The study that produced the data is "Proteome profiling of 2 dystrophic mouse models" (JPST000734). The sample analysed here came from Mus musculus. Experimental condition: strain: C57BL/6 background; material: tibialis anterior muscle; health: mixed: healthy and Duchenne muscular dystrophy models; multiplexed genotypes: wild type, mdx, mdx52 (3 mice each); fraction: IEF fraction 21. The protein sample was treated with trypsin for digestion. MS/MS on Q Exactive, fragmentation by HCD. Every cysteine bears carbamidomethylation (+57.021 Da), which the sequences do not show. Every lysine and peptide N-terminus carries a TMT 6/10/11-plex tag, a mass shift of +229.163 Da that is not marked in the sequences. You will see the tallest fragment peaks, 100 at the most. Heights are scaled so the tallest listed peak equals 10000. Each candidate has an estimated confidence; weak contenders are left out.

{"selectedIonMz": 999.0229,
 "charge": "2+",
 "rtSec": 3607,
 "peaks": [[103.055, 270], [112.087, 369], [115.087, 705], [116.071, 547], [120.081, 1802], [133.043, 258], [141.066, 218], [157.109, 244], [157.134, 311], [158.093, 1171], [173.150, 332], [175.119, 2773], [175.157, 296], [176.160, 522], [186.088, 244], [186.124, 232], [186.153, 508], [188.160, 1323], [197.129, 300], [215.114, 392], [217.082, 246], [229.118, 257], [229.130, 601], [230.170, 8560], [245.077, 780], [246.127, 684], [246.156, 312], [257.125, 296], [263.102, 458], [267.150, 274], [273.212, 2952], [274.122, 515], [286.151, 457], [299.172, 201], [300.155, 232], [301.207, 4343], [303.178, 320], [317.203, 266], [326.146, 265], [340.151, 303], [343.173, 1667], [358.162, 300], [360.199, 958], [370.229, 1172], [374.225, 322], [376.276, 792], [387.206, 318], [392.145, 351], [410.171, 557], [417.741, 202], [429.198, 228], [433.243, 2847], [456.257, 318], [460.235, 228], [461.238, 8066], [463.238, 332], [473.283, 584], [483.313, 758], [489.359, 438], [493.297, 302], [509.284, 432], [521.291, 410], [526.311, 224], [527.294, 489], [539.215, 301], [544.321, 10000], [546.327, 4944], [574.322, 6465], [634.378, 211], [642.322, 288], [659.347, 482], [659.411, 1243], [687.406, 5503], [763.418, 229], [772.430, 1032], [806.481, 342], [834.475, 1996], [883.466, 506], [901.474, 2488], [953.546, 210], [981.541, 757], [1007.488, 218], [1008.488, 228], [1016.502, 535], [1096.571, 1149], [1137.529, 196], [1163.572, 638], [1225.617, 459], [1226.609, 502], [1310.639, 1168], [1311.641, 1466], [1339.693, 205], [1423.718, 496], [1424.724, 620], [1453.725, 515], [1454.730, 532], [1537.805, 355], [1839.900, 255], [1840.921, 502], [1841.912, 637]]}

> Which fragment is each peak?
Imm-R-NH3 112.087; Imm-F 120.081; Imm-C(cam) 133.043; y1-H2O 157.109; y1-NH3 158.093; y1 175.119; int(GGA) 186.088; int(DE-CO) 217.082; int(ID) 229.118; y2-NH3 229.130; whole tag 230.170; int(DE) 245.077; int(CL-CO) 246.127; y2 246.156; int(FD) 263.102; a1 273.212; int(CL) 274.122; y3-NH3 286.151; int(AIGG) 299.172; int(IDA) 300.155; b1 301.207; y3 303.178; int(DEI-H2O) 340.151; y4-NH3 343.173; int(DEI) 358.162; y4 360.199; int(CLI) 387.206; int(FDE) 392.145; int(FFD) 410.171; int(EIDA) 429.198; a2 433.243; y5-NH3 456.257; b2 461.238; y5 473.283; y6-NH3 527.294; int(FFDE) 539.215; y6 544.321; a3 546.327; b3 574.322; y7-NH3 642.322; y7 659.347; a4 659.411; b4 687.406; y8 772.430; a5 806.481; b5 834.475; y9-H2O 883.466; y9 901.474; a6 953.546; b6 981.541; y10 1016.502; b7 1096.571; y11 1163.572; b8 1225.617; y12 1310.639; y12+i 1311.641; y13 1423.718; y13+i 1424.724; b10 1453.725; b10+i 1454.730

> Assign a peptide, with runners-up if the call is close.
ACLIFFDEIDAIGGAR 99%
Probable co-eluting peptide: SGFIEEDELGSILK [z=2] - b2 374.225; y1 376.276; y2 489.359; b3 521.291; b4 634.378; b5 763.418; b7 1007.488